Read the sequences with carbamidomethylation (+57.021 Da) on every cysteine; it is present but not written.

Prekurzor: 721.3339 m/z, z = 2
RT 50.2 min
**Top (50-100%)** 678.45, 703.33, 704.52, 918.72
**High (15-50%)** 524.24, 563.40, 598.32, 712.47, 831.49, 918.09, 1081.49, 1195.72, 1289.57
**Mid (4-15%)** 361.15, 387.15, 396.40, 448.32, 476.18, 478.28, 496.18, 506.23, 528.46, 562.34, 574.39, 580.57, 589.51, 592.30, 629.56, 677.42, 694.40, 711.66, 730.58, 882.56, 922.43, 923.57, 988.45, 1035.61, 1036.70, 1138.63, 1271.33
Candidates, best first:
1) DMGGYSTTTDFIK[Label:13C(6)] (prob. 99%)
Calculated monoisotopic mass: 1440.6538 Da
Precursor mass error: -0.4 ppm
Protein: Isocitrate dehydrogenase [NAD] subunit, mitochondrial (Idh3b, Q91VA7)
Measured neutral mass: 1440.653 Da
Fragment annotation: b4 (361.15), y3-NH3 (396.40), a5 (496.18), b5-H2O (506.23), b5 (524.24), y4 (528.46), y11-H2O²⁺ (589.51), y11²⁺ (598.32), y5 (629.56), b7-H2O (694.40), y6 (730.58), y7 (831.49), y8 (918.72), y9 (1081.49), y10 (1138.63), y11 (1195.72), b12 (1289.57)

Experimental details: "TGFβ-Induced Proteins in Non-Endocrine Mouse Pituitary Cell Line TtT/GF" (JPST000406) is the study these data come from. Sample source (organism): Mus musculus. The study asks which proteins are induced by TGFβ in the mouse pituitary cell line TtT/GF, which has folliculostellate and pericyte-like properties. SILAC was used: vehicle-treated cells in light medium were mixed with heavy-labelled cells treated with TGFβ or with the TGFβ receptor I inhibitor SB431542, in three experiments, with fractionated samples measured twice. The sample: strain: TtT/GF; material: cultured cells; silac mix: vehicle (light) and TGFβ (heavy); fraction: fraction 1. Enzymatic digestion was performed using trypsin. Instrument used: LTQ Orbitrap. MS2 resolution: low (0.5 m/z tolerance).